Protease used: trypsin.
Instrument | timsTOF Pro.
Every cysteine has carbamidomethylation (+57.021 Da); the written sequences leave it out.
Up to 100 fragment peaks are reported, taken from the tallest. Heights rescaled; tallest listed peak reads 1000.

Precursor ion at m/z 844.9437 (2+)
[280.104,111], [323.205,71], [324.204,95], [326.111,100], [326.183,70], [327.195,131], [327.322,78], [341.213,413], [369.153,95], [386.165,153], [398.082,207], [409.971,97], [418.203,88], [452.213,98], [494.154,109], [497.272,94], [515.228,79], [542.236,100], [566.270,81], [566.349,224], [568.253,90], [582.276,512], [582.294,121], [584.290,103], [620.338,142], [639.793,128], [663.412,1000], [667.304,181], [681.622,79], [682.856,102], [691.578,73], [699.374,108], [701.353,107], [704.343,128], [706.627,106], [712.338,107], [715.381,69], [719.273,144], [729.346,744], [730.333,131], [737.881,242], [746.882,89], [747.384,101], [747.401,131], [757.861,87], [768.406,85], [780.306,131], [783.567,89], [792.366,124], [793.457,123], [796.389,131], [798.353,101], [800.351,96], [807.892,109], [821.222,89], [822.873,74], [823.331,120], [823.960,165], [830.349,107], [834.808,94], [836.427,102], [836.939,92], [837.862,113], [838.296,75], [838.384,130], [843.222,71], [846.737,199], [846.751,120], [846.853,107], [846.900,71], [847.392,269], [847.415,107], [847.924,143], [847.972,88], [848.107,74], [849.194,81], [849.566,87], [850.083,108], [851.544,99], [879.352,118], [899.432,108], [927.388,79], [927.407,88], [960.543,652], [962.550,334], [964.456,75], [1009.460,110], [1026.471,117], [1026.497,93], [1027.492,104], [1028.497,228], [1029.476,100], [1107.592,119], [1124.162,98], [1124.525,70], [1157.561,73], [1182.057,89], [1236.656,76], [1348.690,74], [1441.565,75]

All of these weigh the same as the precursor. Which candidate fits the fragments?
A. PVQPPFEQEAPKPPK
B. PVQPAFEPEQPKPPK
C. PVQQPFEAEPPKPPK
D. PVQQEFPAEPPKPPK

Candidate D: PVQQEFPAEPPKPPK. Ion matches (b and y): 4 for A, 4 for B, 7 for C and 10 for D.

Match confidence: almost certain, 99%
Ion assignments:
323.205: y3-H2O
341.213: y3
386.165: int(QQE)
582.294: b5
620.338: int(PAEPPK)
663.412: y6
682.856: y12²⁺
701.353: a6
712.338: b6-NH3
729.346: b6
737.881: y13-H2O²⁺
746.882: y13²⁺
747.384: y13²⁺ M+1
836.427: precursor-NH3²⁺
960.543: y9
1009.460: b9-NH3
1026.497: b9
1027.492: b9 M+1
1107.592: y10
1236.656: y11
1348.690: b12